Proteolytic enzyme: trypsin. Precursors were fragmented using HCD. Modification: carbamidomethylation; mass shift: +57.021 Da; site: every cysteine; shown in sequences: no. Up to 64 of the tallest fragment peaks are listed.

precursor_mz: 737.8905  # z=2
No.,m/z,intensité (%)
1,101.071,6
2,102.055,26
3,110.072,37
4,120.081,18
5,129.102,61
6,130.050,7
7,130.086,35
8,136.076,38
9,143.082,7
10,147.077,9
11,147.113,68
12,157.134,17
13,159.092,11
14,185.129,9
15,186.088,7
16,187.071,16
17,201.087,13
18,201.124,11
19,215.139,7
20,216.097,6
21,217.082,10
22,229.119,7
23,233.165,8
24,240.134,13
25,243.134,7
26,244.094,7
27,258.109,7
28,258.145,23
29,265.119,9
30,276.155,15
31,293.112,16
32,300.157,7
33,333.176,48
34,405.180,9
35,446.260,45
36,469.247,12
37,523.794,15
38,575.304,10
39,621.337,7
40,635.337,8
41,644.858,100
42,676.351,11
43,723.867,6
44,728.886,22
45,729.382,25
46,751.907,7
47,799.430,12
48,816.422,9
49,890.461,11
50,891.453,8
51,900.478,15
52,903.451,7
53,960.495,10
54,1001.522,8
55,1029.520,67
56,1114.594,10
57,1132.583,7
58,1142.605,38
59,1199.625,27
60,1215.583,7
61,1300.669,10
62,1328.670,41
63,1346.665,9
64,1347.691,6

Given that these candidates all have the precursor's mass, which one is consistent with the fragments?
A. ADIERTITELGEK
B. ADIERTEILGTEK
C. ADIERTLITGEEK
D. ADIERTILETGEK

A, sequence ADIERTITELGEK. Counting the matched b and y ions gives 16 for A, 8 for B, 10 for C and 12 for D.

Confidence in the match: confident, 99%
Peak annotations:
imm E: 102.055
y1-H2O: 129.102
y1-NH3: 130.086
y1: 147.113
b2: 187.071
internal DI-CO: 201.124
internal TI: 215.139
internal DI: 229.119
internal IE: 243.134
y2-H2O: 258.145
y2: 276.155
b3: 300.157
y3: 333.176
y4: 446.260
y9++: 523.794
y5: 575.304
y11++: 644.858
y6: 676.351
precursor-H2O++: 728.886
precursor-NH3++: 729.382
b7: 799.430
b8: 900.478
a9: 1001.522
b9: 1029.520
b10: 1142.605
b11: 1199.625
a12: 1300.669
b12: 1328.670